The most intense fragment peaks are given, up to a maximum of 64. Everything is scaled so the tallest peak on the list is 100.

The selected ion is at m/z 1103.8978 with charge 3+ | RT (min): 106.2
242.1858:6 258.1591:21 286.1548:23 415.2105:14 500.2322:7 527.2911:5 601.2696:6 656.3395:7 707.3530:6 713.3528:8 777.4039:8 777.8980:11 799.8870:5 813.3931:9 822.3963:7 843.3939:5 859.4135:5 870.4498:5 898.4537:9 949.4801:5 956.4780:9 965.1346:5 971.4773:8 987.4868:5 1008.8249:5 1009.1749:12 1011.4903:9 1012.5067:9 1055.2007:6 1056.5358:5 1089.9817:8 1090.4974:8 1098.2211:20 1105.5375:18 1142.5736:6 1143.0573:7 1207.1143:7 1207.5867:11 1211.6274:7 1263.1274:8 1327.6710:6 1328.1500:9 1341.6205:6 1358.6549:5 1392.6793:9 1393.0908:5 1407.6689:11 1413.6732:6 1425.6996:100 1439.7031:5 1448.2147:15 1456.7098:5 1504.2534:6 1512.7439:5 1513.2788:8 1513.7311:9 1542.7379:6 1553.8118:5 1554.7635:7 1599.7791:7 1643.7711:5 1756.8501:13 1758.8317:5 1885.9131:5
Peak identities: 415.2105 -> y3 +HMK | 601.2696 -> y5 +AD | 843.3939 -> y7 +IE | 956.4780 -> y8 +I | 1425.6996 -> y13 | 713.3528 -> y13²⁺ | 1553.8118 -> y14 +K | 777.4039 -> y14²⁺ | 1142.5736 -> y21²⁺ | 1263.1274 -> y23²⁺ +IK | 1327.6710 -> y24²⁺ +E | 1512.7439 -> y27²⁺ +IQE | 286.1548 -> b2 +WV | 527.2911 -> b4 +IQ | 656.3395 -> b5 +E | 898.4537 -> b7 +EI | 1211.6274 -> b10 +KNA | 1413.6732 -> b12 +SD | 707.3530 -> b12²⁺ | 1542.7379 -> b13 +E | 1643.7711 -> b14 +T | 822.3963 -> b14²⁺ | 1756.8501 -> b15 +L | 1448.2147 -> b26²⁺ | 1407.6689 -> y13-H2O | 1504.2534 -> y27-NH3²⁺ | 813.3931 -> b14-H2O²⁺ | 1011.4903 -> b18-NH3²⁺ | 1439.7031 -> b26-NH3²⁺ | 258.1591 -> a2 | 1098.2211 -> p-NH3³⁺ | 242.1858 -> int(IK) | 500.2322 -> int(IQEE)
Hits:
  WVIQEEIKNASDETLKPGTDVIIEADHMK (99%)
Modifications: none
Calculated monoisotopic mass: 3308.6599 Da
Precursor mass error: +3.5 ppm
Share of listed intensity explained: 63%
Bond coverage: 16 of 28
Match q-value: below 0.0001
Precursor neutral mass: 3308.672 Da
Residues the ladder does not order: W1-V2, I3-Q4, N9-A10, S11-D12, P17-V21, I23-E24, A25-D26, H27-K29

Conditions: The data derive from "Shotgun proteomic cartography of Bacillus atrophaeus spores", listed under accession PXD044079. The material is from Bacillus atrophaeus ATCC 9372. The sample: strain: ATCC 9372; material: spores; extract: SDS-PAGE single band, trypsin digest. Enzyme used for proteolysis: trypsin. Acquisition was done on Q Exactive HF.